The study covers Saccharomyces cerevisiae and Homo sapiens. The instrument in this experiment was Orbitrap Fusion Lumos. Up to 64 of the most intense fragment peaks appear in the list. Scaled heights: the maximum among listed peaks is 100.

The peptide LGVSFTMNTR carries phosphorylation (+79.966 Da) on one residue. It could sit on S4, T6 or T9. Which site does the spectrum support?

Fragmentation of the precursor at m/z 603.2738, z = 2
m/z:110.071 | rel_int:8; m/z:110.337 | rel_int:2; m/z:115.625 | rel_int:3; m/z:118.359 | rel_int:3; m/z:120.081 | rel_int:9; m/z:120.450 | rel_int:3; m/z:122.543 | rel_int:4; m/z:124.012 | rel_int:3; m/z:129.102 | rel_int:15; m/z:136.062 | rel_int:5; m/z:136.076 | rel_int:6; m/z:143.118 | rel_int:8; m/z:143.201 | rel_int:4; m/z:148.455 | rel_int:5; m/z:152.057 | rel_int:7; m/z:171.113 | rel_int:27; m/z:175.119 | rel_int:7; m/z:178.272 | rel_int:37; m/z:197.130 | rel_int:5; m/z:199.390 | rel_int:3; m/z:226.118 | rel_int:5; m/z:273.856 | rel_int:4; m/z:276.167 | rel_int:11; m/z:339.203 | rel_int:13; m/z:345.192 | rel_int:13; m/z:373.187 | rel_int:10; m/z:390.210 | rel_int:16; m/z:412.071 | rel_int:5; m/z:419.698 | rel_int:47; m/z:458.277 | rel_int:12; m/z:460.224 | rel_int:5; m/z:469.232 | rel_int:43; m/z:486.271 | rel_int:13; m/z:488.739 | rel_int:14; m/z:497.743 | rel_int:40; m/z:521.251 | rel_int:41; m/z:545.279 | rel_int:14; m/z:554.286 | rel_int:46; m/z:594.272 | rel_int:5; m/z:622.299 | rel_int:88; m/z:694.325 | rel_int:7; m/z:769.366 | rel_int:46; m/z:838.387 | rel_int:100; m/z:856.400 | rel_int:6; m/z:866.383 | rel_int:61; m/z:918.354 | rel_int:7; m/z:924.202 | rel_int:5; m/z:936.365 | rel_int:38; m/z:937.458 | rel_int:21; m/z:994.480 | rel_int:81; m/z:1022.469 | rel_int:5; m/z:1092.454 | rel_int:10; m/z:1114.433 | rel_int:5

Putting the modification on S4 matches y5+ at 622.299 and y6+ at 769.366; putting it on T6 does not. The observation of y4+ at 521.251, y5+ at 622.299 and y6+ at 769.366 is consistent with S4 and inconsistent with T9. site: S4 | peptide: LGVS[Phospho]FTMNTR.

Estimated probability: 99%
Peak identities: 120.081 is immonium F; 143.118 is a2+; 171.113 is b2+; 175.119 is y1+; 276.167 is y2+; 339.203 is b4-H3PO4+; 373.187 is y3-NH3+; 390.210 is y3+; 419.698 is y7-H3PO4++; 469.232 is y8-H3PO4++; 486.271 is b5-H3PO4+; 497.743 is y9-H3PO4++; 521.251 is y4+; 554.286 is precursor-H3PO4++; 594.272 is precursor-H2O++; 622.299 is y5+; 769.366 is y6+; 838.387 is y7-H3PO4+; 918.354 is y7-H2O+; 936.365 is y7+; 937.458 is y8-H3PO4+; 994.480 is y9-H3PO4+; 1092.454 is y9+